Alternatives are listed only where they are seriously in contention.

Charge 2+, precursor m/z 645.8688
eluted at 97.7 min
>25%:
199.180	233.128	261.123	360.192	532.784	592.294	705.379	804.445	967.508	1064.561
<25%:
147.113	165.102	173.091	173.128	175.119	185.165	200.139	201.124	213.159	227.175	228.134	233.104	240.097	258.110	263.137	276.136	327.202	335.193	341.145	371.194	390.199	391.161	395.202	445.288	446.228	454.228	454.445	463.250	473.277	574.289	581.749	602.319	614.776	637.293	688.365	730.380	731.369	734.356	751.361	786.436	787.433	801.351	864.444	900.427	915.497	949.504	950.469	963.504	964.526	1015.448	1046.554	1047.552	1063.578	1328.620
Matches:
1. LIPYVIEQTSK | 0.99
Modified residues: none; Calculated mass: 1289.7231 Da; Mass error: -0.0 ppm; Explained intensity: 82%; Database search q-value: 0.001; Protein: ATP-dependent Clp protease proteolytic subunit (clpP, Q6MH11); Location: 14-24; Neutral mass: 1289.723 Da
Ion assignments: 147.113 y1+ | 185.165 internal VI-CO | 199.180 a2+ | 213.159 internal VI | 227.175 b2+ | 233.128 internal PY-CO | 240.097 internal EQ-H2O | 258.110 internal EQ | 261.123 internal PY | 263.137 internal YV | 335.193 y3+ | 360.192 internal PYV | 371.194 internal IEQ | 446.228 y4-NH3+ | 463.250 y4+ | 473.277 internal IPYV | 532.784 y9++ | 592.294 y5+ | 602.319 internal PYVIE | 705.379 y6+ | 730.380 internal PYVIEQ | 786.436 y7-H2O+ | 804.445 y7+ | 949.504 y8-H2O+ | 967.508 y8+ | 1046.554 y9-H2O+ | 1064.561 y9+

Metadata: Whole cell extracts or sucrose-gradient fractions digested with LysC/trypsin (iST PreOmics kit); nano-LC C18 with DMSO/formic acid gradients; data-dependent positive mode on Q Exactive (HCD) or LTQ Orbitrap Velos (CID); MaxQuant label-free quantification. Experimental condition: organism: Bdellovibrio bacteriovorus; material: cells; extract: whole cell extract; method: Q Exactive, HCD, 120 min gradient. Digestion: trypsin. The data were collected using HCD fragmentation.